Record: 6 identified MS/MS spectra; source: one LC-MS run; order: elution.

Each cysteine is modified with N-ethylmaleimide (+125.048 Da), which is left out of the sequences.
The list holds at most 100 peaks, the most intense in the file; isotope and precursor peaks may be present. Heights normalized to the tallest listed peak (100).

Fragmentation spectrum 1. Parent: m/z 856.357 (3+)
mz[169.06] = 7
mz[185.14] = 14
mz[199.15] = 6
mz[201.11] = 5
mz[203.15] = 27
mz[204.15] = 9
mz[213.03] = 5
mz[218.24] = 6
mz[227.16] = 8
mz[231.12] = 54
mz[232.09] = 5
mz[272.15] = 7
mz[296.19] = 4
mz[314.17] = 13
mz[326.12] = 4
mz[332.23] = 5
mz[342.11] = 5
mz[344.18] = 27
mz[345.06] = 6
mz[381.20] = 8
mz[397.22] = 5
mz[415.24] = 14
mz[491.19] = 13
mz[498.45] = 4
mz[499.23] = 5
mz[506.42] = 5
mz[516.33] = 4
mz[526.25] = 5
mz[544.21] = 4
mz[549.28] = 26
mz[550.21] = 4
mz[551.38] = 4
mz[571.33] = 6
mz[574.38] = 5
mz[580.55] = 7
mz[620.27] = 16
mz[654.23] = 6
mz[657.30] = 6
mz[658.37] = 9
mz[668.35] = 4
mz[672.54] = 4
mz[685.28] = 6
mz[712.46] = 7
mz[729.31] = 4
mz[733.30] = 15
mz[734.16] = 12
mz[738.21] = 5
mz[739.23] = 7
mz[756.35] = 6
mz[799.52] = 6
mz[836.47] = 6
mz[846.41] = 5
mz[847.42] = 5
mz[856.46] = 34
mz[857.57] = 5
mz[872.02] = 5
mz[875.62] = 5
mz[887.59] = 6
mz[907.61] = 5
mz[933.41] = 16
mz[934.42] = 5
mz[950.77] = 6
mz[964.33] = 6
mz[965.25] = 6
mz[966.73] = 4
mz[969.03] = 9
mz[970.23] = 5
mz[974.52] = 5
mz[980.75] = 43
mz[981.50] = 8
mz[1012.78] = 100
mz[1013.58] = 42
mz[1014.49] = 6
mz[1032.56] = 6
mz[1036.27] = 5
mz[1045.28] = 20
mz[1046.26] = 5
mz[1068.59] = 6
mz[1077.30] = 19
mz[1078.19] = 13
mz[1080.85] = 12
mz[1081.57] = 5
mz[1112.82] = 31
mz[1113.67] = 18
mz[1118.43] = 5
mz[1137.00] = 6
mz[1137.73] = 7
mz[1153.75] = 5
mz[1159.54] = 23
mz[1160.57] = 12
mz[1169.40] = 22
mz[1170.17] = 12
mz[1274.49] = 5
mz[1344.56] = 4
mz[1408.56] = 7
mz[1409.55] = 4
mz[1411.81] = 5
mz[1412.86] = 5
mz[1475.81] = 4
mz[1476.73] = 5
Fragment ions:
204.15 → y2 +GK
491.19 → y5 +GDD
620.27 → y6 +E
733.30 → y7 +L
846.41 → y8 +L
933.41 → y9 +S
1159.54 → y11 +PE
1274.49 → y12 +D
169.06 → b2 +AP
499.23 → b5 +SEN
685.28 → b6 +W
756.35 → b7 +A
1408.56 → b13
974.52 → b18^2
657.30 → a6
934.42 → y9+i
1160.57 → y11+i
1409.55 → b13+i
Sequence: APSENWAM[Oxidation]EGGM[Oxidation]DPESLLEGDDGK
Posterior probability: 99%

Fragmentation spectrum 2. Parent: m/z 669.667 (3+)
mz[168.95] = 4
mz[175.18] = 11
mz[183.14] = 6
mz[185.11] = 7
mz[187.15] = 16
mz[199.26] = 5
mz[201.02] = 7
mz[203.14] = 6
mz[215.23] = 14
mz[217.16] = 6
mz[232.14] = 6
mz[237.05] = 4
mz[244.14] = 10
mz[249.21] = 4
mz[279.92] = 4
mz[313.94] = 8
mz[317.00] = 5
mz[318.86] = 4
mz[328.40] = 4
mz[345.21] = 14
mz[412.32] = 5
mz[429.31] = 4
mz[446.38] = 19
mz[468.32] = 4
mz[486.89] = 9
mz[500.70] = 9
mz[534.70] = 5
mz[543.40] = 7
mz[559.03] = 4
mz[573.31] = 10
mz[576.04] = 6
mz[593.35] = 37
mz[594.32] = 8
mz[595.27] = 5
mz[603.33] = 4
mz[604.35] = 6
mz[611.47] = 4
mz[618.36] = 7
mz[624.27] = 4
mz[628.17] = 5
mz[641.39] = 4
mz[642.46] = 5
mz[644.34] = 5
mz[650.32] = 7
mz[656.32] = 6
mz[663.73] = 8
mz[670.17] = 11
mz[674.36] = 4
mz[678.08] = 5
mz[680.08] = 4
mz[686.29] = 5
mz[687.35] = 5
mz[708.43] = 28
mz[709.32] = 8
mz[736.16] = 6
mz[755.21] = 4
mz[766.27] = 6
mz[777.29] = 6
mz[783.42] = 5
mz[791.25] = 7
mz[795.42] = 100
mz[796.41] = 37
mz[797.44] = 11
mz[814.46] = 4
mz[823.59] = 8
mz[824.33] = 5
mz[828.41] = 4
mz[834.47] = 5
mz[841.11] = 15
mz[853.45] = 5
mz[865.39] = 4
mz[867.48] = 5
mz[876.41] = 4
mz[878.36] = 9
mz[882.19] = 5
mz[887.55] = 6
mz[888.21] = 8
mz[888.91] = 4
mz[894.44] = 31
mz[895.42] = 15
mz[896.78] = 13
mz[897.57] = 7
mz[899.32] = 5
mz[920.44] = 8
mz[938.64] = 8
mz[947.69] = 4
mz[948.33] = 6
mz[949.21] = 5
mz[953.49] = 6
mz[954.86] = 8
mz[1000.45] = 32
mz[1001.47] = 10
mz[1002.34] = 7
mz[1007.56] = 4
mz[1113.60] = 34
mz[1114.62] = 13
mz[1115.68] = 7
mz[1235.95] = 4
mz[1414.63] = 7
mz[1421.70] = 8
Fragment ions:
175.18 → y1 +R
232.14 → y2 +G
345.21 → y3 +I
446.38 → y4 +T
593.35 → y5 +F
708.43 → y6 +D
795.42 → y7 +S
894.44 → y8 +V
1007.56 → y9 +I
618.36 → y10^2 +C
1421.70 → y12 +GE
896.78 → y15^2 +NEK
947.69 → y16^2 +T
215.23 → b2 +IT
1000.45 → b8
500.70 → b8^2
1113.60 → b9 +I
650.32 → b11^2 +VS
1414.63 → b12 +D
429.31 → y4-NH3
938.64 → y16-H2O^2
187.15 → a2
594.32 → y5+i
709.32 → y6+i
796.41 → y7+i
895.42 → y8+i
1001.47 → b8+i
1114.62 → b9+i
Sequence: ITNEKGECIVSDFTIGR
Posterior probability: 99%

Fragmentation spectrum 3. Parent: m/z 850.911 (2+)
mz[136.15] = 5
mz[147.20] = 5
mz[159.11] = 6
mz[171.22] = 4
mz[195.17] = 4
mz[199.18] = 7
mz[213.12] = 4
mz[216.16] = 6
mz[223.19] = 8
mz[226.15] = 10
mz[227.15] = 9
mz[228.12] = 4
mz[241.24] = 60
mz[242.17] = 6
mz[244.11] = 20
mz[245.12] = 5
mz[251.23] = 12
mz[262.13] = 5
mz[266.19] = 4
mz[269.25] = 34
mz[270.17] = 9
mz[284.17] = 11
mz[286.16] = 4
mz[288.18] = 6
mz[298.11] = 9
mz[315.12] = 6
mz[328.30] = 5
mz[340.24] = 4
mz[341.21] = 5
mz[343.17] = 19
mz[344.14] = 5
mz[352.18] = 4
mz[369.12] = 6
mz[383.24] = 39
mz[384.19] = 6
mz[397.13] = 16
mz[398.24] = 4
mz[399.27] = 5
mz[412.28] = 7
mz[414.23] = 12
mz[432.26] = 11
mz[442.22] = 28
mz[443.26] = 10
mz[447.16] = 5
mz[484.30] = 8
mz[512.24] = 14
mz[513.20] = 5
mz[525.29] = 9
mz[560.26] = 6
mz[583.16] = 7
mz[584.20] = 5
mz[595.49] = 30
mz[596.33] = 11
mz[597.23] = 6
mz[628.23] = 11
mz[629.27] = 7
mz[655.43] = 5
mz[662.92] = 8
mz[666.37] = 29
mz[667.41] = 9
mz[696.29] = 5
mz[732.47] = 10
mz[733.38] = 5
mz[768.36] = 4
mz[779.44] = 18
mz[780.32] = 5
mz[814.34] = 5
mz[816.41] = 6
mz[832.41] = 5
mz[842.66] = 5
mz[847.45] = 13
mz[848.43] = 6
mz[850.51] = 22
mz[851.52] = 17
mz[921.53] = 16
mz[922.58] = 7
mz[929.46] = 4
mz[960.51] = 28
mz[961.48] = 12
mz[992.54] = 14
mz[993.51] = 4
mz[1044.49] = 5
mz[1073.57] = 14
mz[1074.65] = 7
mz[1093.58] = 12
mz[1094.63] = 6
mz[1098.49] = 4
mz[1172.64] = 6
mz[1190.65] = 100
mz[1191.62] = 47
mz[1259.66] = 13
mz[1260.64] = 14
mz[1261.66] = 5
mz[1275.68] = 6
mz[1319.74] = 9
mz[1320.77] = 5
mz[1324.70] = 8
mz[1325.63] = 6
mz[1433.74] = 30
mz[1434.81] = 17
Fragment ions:
147.20 → y1 +K
284.17 → y2 +H
447.16 → y3 +Y
560.26 → y4 +L
732.47 → y6 +GD
847.45 → y7 +D
960.51 → y8 +L
1073.57 → y9 +I
1259.66 → y10 +W
343.17 → b2 +CN
442.22 → b3 +V
628.23 → b4 +W
266.19 → y2-H2O
315.12 → a2
414.23 → a3
136.15 → immonium Y
159.11 → immonium W
443.26 → b3+i
733.38 → y6+i
848.43 → y7+i
961.48 → y8+i
1074.65 → y9+i
Sequence: CNVWILDGDLYHK
Posterior probability: 90%

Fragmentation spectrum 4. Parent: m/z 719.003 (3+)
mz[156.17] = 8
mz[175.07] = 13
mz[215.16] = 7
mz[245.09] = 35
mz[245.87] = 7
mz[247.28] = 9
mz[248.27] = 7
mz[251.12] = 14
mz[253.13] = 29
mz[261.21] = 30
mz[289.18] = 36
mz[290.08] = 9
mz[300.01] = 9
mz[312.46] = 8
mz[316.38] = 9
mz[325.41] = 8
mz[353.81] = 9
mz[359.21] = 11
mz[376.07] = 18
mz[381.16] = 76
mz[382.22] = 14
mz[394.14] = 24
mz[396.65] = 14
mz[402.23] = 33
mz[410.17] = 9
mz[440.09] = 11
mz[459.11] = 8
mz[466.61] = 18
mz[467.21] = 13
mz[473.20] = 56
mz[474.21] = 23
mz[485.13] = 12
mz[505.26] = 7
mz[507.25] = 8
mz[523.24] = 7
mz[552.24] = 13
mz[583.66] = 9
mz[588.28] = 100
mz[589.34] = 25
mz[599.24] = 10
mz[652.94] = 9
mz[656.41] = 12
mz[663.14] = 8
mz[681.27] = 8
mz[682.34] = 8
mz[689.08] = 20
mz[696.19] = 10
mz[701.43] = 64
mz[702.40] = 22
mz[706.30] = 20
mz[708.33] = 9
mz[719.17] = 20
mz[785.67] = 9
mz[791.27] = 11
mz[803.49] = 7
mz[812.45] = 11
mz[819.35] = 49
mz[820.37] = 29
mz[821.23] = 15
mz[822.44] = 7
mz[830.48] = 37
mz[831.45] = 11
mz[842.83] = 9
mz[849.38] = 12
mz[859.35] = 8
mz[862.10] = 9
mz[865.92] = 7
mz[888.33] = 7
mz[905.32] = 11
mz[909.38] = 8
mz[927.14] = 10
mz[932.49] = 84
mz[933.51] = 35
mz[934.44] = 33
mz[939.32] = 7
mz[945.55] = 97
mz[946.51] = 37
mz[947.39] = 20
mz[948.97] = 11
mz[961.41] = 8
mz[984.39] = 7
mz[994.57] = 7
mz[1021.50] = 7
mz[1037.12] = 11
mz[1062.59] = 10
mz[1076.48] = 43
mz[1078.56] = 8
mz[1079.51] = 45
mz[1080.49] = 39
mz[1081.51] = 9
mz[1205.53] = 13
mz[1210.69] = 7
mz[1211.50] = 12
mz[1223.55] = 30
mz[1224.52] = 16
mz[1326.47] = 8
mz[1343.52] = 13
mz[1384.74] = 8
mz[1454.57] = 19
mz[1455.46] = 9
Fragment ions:
175.07 → y1 +R
289.18 → y3 +GG
402.23 → y4 +I
588.28 → y6 +DA
701.43 → y7 +I
830.48 → y8 +E
945.55 → y9 +D
1076.48 → y10 +M
1223.55 → y11 +F
253.13 → b2 +DH
381.16 → b3 +Q
706.30 → b5 +PC
353.81 → b5^2
819.35 → b6 +I
410.17 → b6^2
932.49 → b7 +I
1079.51 → b8 +F
1210.69 → b9 +M
1454.57 → b11 +DE
215.16 → y2-NH3
812.45 → y8-H2O
1205.53 → y11-H2O
473.20 → y5 or y9^2
382.22 → b3+i
589.34 → y6+i
702.40 → y7+i
820.37 → b6+i
831.45 → y8+i
933.51 → b7+i
946.51 → y9+i
1080.49 → b8+i
1224.52 → y11+i
1455.46 → b11+i
Sequence: DHQPCIIFMDEIDAIGGR
Posterior probability: 99%

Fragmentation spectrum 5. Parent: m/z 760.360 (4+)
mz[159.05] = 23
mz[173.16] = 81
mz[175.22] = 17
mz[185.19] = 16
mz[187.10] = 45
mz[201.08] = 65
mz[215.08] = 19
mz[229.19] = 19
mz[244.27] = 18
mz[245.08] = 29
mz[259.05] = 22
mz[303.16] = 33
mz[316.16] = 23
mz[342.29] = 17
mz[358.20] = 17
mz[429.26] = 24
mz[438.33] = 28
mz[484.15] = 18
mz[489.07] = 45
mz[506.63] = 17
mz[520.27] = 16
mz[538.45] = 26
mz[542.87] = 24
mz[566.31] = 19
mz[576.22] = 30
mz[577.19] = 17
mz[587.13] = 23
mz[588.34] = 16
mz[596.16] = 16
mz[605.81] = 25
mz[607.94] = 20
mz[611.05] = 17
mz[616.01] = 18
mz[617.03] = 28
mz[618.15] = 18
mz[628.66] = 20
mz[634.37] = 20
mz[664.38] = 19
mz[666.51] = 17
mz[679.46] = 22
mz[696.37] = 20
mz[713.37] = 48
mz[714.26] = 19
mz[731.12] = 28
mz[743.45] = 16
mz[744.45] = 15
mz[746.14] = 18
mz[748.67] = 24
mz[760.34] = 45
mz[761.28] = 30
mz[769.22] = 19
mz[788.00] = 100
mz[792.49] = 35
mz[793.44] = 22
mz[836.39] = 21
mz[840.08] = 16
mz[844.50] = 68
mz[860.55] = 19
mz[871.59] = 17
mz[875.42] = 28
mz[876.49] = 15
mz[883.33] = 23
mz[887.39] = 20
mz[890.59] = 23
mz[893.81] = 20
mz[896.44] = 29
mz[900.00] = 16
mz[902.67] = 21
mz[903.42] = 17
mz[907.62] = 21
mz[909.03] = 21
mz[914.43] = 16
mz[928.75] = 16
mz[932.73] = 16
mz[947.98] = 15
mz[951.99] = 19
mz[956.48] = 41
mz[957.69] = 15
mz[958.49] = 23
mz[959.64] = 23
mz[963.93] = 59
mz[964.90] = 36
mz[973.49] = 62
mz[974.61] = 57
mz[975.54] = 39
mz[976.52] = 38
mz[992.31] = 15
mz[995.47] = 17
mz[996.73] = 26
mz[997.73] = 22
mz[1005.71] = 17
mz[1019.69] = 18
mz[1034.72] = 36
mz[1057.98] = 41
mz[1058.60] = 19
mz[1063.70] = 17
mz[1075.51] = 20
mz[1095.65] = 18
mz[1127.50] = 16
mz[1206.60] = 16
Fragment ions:
175.22 → y1 +R
576.22 → y5
713.37 → y6 +H
860.55 → y7 +F
788.00 → y12^2
844.50 → y13^2 +L
909.03 → y14^2 +E
973.49 → y15^2 +E
215.08 → b2 +TI
566.31 → b5 +VHD
679.46 → b6 +L
792.49 → b7 +L
696.37 → y6-NH3
187.10 → a2
714.26 → y6+i
793.44 → b7+i
Sequence: TIVHDLLTTVEELCDQNEFHGSQER
Posterior probability: 98%

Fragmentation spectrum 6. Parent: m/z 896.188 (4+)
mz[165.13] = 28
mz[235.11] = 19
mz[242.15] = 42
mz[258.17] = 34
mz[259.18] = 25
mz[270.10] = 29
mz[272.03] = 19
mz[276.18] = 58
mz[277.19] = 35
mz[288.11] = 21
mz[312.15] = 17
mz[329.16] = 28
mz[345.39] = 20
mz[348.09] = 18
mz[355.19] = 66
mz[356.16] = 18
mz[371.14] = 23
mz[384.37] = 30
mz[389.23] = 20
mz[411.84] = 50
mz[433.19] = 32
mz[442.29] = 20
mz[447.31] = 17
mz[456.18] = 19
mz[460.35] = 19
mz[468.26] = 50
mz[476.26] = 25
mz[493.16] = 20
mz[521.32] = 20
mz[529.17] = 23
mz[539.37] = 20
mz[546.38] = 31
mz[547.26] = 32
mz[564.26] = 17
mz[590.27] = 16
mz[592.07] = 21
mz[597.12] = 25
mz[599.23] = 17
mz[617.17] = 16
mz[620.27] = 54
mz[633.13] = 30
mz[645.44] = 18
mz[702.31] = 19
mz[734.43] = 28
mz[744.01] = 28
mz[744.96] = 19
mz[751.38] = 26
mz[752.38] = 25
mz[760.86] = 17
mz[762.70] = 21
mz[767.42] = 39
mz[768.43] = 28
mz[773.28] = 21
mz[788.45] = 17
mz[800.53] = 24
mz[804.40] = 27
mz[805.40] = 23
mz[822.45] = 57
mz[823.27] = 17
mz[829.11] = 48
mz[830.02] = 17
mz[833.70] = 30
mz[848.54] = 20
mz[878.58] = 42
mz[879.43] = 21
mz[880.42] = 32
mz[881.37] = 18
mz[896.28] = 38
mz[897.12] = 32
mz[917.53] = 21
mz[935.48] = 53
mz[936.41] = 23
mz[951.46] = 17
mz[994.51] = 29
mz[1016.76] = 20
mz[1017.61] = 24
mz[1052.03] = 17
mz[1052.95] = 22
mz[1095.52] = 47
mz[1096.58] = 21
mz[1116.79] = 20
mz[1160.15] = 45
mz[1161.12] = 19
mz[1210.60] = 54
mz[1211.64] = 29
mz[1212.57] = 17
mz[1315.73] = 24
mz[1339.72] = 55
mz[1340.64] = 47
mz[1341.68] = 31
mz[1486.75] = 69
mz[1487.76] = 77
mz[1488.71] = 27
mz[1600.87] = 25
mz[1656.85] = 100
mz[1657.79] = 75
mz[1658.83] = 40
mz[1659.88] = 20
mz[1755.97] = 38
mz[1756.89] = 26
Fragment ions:
355.19 → y3 +HAK
468.26 → y4 +I
539.37 → y5 +A
767.42 → y6 +C
384.37 → y6^2
880.42 → y7 +L
994.51 → y8 +N
1095.52 → y9 +T
1210.60 → y10 +D
1339.72 → y11 +E
1486.75 → y12 +F
744.01 → y12^2
800.53 → y13^2 +L
1656.85 → y14 +G
829.11 → y14^2
1755.97 → y15 +V
878.58 → y15^2
1016.76 → y17^2 +YL
1052.03 → y18^2 +A
1116.79 → y19^2 +E
1160.15 → y20^2 +S
276.18 → b2 +FQ
620.27 → b6
751.38 → b7 +M
822.45 → b8 +A
935.48 → b9 +L
258.17 → b2-H2O
433.19 → b4-NH3
734.43 → b7-NH3
804.40 → b8-H2O
917.53 → b9-H2O
848.54 → b16-H2O^2
521.32 → b5 or y5-H2O
356.16 → y3+i
823.27 → b8+i
881.37 → y7+i
936.41 → b9+i
1096.58 → y9+i
1211.64 → y10+i
1340.64 → y11+i
1487.76 → y12+i
1657.79 → y14+i
1756.89 → y15+i
Sequence: FQSSAVMALQEASEAYLVGLFEDTNLCAIHAK
Posterior probability: 99%

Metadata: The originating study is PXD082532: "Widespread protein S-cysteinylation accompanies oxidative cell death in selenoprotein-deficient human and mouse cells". Species in the dataset: Homo sapiens and Mus musculus. Recorded for this sample: extract: in-gel tryptic digest. Enzyme used for proteolysis: trypsin. Instrument and fragmentation method: Orbitrap Fusion Lumos, HCD. Low-resolution MS/MS; allow 0.5 m/z on fragment masses.